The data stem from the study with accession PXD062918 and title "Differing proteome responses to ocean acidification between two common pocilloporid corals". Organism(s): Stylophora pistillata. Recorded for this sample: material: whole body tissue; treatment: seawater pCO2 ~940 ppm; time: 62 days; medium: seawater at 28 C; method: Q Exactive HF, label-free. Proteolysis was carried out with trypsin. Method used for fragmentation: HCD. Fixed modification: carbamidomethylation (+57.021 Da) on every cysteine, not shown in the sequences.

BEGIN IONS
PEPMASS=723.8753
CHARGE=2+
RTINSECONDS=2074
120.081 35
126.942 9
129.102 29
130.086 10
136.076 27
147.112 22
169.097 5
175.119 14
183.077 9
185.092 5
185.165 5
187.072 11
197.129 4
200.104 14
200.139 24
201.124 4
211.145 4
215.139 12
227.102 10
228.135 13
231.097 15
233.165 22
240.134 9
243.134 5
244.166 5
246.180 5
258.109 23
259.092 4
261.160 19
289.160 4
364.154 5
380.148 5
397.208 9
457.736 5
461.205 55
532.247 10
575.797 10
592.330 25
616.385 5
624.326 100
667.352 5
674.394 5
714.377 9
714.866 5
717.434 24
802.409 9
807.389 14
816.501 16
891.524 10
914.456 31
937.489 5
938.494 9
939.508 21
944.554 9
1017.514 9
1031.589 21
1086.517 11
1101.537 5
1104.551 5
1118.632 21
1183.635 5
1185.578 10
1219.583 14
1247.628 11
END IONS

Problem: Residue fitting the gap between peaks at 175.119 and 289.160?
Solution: The gap comes to 114.041. The residue that fits is asparagine (N), residue mass 114.043.

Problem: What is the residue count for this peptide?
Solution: 14 residues.

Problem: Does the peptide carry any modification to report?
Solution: The answer is no.

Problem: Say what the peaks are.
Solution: 175.119: y1 +R; 289.160: y2 +N; 616.385: y5 +TLL; 717.434: y6 +T; 816.501: y7 +V; 944.554: y8 +Q; 1031.589: y9 +S; 1118.632: y10 +S; 187.072: b2 +AD; 258.109: b3 +A; 714.866: prec-H2O^2+

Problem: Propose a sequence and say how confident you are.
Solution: ADAASSQVTTLLNR (fairly confident)

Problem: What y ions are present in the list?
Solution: y1, y2, y5, y6, y7, y8, y9 and y10.

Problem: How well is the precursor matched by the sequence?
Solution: Computed m/z 723.8810, giving -7.9 ppm error.

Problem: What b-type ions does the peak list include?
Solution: b2 and b3.

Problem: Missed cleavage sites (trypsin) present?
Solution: None.